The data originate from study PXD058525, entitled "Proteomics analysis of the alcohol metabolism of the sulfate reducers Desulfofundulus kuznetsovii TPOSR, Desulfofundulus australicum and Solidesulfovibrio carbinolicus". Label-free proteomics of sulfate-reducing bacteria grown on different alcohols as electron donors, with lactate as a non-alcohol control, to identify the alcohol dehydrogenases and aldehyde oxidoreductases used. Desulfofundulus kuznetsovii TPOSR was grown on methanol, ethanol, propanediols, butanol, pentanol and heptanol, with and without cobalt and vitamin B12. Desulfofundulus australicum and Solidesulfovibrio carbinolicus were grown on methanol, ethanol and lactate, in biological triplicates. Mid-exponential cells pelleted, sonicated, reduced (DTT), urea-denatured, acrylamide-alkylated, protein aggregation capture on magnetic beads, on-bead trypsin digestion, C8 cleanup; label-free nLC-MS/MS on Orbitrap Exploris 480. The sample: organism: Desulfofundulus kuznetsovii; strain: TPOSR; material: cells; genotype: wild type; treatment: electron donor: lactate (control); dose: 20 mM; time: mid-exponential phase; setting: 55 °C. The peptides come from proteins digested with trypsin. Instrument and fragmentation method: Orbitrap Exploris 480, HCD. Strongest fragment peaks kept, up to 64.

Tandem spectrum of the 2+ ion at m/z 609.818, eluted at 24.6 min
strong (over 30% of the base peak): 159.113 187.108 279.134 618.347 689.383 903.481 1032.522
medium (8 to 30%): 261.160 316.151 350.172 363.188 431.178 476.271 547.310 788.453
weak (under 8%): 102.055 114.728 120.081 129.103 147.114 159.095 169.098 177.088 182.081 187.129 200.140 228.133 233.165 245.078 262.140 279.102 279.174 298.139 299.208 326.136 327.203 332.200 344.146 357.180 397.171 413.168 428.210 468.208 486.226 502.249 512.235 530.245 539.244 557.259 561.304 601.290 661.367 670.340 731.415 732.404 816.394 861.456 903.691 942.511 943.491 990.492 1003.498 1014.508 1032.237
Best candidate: SVEDVAAAITDK
Assignment confidence: confident
Modified residues: none
Theoretical neutral mass: 1217.6139 Da
Matched intensity: 69%
Cleavages seen: 10 of 11
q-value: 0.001
Observed mass: 1217.621 Da
Termini: one end was not made by the enzyme
Residues whose order the peaks leave open: S1-V2
Peak assignments: y1 +K 147.11, y2 +D 262.14, y3 +T 363.19, y4 +I 476.27, y5 +A 547.31, y6 +A 618.35, y7 +A 689.38, y8 +V 788.45, y9 +D 903.48, y10 +E 1032.52, b2 +SV 187.11, b3 +E 316.15, b4 +D 431.18, b5 +V 530.25, b6 +A 601.29, y1-H2O 129.10, y10-H2O 1014.51, b2-H2O 169.10, b3-H2O 298.14, b4-H2O 413.17, b5-H2O 512.24, a2 159.11, a5 502.25, internal-ED 245.08, internal-VED-H2O 326.14, internal-AAAI 327.20, internal-VED 344.15, internal-DVAA 357.18, imm E 102.06